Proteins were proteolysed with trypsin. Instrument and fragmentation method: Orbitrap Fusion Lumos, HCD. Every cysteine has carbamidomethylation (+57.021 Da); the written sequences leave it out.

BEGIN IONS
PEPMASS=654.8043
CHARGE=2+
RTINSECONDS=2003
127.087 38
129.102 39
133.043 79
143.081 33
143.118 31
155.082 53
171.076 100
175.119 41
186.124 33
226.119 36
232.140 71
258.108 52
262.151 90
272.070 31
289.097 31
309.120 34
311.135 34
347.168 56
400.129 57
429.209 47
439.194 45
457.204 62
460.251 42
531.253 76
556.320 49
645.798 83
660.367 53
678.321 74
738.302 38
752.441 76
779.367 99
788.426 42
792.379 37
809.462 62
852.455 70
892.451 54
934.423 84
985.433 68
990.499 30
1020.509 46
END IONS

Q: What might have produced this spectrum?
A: QCQLTFGPDSR
Confidence: confident, 99%

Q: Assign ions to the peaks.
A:
779.367,y7
262.151,y2
645.798,precursor-H2O++
133.043,C(cam) immonium
531.253,y5
678.321,y6
457.204,y4-NH3
400.129,b3-NH3
892.451,y8
1020.509,y9
175.119,y1
289.097,b2
272.070,b2-NH3

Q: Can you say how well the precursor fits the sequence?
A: Error in ppm: +0.9 (calculated m/z 654.8037).

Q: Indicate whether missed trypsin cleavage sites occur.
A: The peptide contains none.

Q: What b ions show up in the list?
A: b2.

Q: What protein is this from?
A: A disintegrin and metalloproteinase with thrombospondin motifs 4 (ADAMTS4, O75173), residues 448 to 458.